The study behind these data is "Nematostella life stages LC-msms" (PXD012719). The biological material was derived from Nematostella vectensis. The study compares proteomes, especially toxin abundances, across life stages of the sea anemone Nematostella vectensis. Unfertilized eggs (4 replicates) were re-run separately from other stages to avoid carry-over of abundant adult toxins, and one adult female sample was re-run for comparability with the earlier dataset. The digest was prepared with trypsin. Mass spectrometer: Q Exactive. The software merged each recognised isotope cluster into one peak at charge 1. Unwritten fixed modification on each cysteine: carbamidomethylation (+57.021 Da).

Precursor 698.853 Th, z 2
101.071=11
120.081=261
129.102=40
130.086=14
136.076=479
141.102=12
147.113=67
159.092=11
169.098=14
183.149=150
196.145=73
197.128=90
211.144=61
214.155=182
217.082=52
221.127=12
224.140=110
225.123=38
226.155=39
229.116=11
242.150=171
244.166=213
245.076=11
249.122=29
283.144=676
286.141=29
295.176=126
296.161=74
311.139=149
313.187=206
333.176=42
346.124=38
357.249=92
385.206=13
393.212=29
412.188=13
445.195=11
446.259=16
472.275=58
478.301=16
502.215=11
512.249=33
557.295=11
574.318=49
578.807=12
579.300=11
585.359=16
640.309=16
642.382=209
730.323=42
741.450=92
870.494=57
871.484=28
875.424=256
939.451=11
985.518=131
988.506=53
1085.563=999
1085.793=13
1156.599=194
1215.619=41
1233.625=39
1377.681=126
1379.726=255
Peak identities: 120.08: F immonium | 129.10: y1-H2O | 130.09: y1-NH3 | 136.08: Y immonium | 147.11: y1 | 183.15: int LP-CO | 211.14: int LP | 217.08: int TD | 221.13: int FT-CO | 226.16: y2-H2O | 229.12: int EV | 244.17: y2 | 245.08: int DE | 249.12: int FT | 283.14: a2 | 286.14: int EVG | 311.14: b2 | 346.12: int TDE | 357.25: y3 | 385.21: int VGID | 412.19: b3 | 445.20: int TDEV | 472.28: y4 | 585.36: y5 | 642.38: y6 | 741.45: y7 | 870.49: y8 | 985.52: y9 | 1215.62: y11-H2O | 1233.63: y11
Candidate peptides:
1) YFTDEVGIDLPK | very strong
PTMs: none | Chemical formula: C65H97N13O21 | Calculated monoisotopic mass: 1395.6922 Da | Share of listed intensity explained: 48% | Bond coverage: 11 of 11 | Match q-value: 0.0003 | Protein match: phosphoenolpyruvate carboxykinase (GTP) (NEMVEDRAFT_v1g166166, A7S416) | Location: 591-602 | Taxon: Nematostella vectensis | Precursor neutral mass: 1395.691 Da | Order not shown by the fragments: none